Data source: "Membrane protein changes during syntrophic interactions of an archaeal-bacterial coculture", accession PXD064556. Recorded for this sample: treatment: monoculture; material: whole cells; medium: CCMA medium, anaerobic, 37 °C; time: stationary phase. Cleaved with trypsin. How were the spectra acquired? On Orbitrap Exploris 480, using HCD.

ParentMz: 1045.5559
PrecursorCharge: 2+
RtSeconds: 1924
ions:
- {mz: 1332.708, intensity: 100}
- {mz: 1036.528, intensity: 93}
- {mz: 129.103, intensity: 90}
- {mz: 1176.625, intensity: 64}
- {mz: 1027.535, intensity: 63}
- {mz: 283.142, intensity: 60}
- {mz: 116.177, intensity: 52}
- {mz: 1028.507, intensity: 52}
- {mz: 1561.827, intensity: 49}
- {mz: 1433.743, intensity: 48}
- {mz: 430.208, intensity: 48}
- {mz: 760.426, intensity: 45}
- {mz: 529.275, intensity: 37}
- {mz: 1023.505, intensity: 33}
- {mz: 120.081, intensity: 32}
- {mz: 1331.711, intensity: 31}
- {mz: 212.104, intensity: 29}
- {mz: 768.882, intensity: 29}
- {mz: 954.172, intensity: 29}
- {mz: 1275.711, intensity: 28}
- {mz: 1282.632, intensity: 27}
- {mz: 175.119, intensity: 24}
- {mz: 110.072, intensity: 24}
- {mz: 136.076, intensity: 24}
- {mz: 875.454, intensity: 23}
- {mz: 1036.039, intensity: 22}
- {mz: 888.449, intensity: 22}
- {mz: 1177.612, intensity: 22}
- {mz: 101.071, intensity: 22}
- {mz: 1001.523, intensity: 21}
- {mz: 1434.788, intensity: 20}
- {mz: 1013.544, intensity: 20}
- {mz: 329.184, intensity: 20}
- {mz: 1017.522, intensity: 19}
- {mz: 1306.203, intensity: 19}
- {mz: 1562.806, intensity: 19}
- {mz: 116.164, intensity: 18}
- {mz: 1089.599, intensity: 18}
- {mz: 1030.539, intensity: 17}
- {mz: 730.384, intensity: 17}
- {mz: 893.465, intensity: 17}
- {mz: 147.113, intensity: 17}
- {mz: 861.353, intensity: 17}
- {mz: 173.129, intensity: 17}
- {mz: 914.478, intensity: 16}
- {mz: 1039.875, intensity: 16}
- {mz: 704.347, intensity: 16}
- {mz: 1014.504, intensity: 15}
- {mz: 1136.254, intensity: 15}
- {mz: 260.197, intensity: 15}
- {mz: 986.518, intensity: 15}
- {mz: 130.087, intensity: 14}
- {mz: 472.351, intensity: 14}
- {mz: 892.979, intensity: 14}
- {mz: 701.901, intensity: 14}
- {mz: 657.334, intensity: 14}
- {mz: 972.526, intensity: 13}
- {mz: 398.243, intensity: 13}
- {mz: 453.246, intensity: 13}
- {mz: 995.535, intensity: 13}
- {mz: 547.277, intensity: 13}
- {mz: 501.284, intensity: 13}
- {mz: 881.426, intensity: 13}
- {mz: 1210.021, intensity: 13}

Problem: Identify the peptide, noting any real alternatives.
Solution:
  PNAFVQTGVSTIDGTNTLVR (confidence 99%)

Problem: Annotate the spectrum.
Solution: 101.071 imm Q | 120.081 imm F | 175.119 y1 | 212.104 b2 | 283.142 b3 | 329.184 int. VQT | 430.208 b4 | 501.284 a5 | 529.275 b5 | 657.334 b6 | 760.426 y7 | 875.454 y8 | 914.478 b9 | 1001.523 b10 | 1036.528 p-H2O^2 | 1089.599 y10 | 1176.625 y11 | 1275.711 y12 | 1332.708 y13 | 1433.743 y14 | 1561.827 y15